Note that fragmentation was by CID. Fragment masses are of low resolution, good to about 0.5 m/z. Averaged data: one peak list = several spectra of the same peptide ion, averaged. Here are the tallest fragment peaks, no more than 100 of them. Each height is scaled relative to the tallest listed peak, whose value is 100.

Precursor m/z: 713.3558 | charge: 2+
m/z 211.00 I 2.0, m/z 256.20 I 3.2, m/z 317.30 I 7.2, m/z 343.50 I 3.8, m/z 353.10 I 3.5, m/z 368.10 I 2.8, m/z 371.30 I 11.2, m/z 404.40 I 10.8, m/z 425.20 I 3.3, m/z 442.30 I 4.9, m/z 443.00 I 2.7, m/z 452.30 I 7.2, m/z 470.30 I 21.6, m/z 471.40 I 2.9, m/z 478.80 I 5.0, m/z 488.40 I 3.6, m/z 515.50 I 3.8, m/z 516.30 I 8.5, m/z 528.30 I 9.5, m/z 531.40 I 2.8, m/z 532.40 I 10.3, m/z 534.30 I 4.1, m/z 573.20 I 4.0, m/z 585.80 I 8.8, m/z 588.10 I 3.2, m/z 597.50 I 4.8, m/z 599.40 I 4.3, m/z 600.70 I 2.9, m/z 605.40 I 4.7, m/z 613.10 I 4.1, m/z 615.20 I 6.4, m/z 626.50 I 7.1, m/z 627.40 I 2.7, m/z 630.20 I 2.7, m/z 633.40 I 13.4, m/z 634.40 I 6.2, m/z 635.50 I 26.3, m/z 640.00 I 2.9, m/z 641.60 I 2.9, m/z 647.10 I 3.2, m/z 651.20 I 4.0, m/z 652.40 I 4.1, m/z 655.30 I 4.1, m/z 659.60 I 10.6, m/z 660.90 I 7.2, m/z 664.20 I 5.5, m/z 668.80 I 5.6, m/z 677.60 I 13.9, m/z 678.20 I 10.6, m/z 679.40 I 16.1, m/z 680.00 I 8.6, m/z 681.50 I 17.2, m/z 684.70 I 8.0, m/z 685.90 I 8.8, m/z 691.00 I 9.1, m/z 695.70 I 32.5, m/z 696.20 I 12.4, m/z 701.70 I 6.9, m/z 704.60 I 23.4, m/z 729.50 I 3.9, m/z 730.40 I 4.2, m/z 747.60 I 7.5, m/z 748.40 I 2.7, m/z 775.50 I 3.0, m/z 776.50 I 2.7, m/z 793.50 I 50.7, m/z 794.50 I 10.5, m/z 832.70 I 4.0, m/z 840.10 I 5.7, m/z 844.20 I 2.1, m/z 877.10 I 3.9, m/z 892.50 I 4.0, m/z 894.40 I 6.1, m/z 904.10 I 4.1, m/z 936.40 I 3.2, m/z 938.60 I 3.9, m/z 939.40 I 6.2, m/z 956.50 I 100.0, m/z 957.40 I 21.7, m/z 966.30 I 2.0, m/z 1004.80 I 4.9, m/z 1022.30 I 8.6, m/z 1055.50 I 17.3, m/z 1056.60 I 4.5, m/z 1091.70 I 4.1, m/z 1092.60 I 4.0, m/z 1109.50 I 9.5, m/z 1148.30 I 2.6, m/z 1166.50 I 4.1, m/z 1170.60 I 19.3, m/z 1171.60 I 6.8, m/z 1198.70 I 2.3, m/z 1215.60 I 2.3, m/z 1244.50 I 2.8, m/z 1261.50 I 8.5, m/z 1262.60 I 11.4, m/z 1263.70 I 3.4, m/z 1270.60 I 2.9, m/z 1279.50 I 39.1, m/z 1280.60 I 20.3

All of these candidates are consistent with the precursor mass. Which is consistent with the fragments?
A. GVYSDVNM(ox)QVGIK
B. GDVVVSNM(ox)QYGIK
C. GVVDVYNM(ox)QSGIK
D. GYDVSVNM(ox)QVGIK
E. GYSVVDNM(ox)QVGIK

It's C: GVVDVYNM(ox)QSGIK.

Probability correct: 99%
Interpreted peaks:
y3	317.30
y4	404.40
y5	532.40
y6	679.40
y7	793.50
y8	956.50
y8++	478.80
y9	1055.50
y9++	528.30
y10	1170.60
y10++	585.80
y11++	635.50
b3	256.20
b4	371.30
b5	470.30
b6	633.40
b8	894.40
b10	1109.50
b11	1166.50
b12	1279.50
y7-H2O	775.50
b5-H2O	452.30
b7-H2O	729.50
b7-NH3	730.40
b12-NH3	1262.60
a5	442.30
a6	605.40
p-H2O++	704.60
b5 isotope	471.40
b6 isotope	634.40
y7 isotope	794.50
y8 isotope	957.40
y9 isotope	1056.60
y10 isotope	1171.60
b12-NH3 isotope	1263.70
b12 isotope	1280.60